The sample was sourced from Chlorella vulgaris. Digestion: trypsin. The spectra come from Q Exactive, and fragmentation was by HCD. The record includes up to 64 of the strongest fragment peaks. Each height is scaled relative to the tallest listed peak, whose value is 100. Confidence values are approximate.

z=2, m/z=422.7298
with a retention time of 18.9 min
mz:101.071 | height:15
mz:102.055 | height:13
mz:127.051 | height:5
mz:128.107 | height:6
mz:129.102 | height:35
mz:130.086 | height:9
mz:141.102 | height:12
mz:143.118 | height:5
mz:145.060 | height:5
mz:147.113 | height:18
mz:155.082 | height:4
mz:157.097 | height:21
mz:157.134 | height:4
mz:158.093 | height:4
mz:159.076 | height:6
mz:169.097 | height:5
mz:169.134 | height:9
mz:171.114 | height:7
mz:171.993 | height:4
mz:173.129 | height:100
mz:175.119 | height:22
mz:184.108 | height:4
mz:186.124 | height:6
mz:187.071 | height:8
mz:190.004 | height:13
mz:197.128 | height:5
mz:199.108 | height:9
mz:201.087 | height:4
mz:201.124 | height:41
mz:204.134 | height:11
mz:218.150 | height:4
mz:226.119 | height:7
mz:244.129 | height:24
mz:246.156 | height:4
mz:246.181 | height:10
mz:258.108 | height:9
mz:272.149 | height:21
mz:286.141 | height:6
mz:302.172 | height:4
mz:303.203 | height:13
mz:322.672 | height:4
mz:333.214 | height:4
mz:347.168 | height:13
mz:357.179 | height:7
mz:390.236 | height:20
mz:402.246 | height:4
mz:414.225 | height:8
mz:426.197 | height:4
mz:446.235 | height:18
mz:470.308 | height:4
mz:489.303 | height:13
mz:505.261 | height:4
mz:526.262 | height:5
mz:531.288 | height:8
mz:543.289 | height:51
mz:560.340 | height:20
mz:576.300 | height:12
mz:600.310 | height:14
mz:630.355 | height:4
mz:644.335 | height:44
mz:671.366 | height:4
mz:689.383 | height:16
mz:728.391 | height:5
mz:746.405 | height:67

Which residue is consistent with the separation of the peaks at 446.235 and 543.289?
It works out to 97.054, which fits proline (P) (residue mass 97.053).

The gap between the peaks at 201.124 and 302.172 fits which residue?
The interval measures 101.048 and matches threonine (T), residue mass 101.048.

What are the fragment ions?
{"175.119": "y1+ +R", "347.168": "y3+ +GD", "446.235": "y4+ +V", "543.289": "y5+ +P", "272.149": "y5++", "644.335": "y6+ +T", "322.672": "y6++", "201.124": "b2+ +TV", "302.172": "b3+ +T", "158.093": "y1-NH3+", "526.262": "y5-NH3+", "173.129": "a2+"}

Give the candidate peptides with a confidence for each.
- TVTPVGDR	98%
Likely also present: VGEAVGSVK (2+), giving y1+ 147.113, b2+ 157.097, y2+ 246.181, b3+ 286.141, y3+ 333.214, b4+ 357.179, y4+ 390.236, y5+ 489.303, y6+ 560.340, y7+ 689.383, y8+ 746.405